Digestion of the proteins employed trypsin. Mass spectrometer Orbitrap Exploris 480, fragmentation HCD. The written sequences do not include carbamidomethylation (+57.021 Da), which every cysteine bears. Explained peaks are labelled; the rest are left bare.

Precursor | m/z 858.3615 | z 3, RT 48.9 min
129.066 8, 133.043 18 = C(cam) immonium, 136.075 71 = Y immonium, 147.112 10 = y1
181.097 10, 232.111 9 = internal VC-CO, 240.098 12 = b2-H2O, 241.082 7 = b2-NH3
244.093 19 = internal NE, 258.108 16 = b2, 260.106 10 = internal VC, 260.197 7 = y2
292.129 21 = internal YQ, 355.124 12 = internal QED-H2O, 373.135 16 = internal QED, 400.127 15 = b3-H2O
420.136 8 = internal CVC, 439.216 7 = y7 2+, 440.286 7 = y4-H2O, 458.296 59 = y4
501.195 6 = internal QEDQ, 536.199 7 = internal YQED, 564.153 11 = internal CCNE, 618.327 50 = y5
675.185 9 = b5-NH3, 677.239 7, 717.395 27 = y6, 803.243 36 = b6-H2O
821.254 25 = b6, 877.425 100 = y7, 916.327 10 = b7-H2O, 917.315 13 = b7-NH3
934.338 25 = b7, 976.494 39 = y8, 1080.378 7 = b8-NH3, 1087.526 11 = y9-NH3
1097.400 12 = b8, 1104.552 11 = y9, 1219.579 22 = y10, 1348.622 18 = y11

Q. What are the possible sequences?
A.
1. EQCCNELYQEDQVCVCPTLK: very strong, 99%

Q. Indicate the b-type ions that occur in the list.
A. b2, b6, b7 and b8.

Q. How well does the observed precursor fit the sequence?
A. The calculated m/z equals 858.3640; accordingly, the error equals -2.9 ppm.